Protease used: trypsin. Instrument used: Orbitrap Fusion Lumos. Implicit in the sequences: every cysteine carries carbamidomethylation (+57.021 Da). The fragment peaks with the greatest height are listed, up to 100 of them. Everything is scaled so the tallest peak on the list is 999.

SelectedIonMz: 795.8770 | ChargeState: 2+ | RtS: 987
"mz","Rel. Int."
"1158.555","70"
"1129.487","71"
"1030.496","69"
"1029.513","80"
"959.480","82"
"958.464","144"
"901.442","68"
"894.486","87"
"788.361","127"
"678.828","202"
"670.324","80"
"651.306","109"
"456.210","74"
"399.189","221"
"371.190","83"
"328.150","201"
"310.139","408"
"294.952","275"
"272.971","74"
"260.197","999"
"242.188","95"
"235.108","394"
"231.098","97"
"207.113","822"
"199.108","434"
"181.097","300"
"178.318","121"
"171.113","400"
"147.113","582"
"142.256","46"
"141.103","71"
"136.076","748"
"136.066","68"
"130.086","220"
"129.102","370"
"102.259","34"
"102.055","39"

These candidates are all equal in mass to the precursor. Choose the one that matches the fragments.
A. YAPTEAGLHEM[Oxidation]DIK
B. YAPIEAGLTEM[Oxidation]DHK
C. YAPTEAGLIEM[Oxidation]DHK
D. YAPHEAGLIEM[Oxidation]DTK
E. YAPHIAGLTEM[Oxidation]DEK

Answer: A
Ion types: b and y; matched: 10 for A, 3 for B, 8 for C, 3 for D and 3 for E.

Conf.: 99%
Peak labels:
147.113 y1
260.197 y2
651.306 y5
788.361 y6
901.442 y7
958.464 y8
1029.513 y9
1158.555 y10
678.828 y12²⁺
235.108 b2
129.102 y1-H2O
130.086 y1-NH3
242.188 y2-H2O
207.113 a2
171.113 int. GL
181.097 int. PT-H2O
199.108 int. PT
231.098 int. TE
310.139 int. PTE-H2O
328.150 int. PTE
371.190 int. EAGL
399.189 int. APTE
456.210 int. PTEAG
102.055 imm E
136.076 imm Y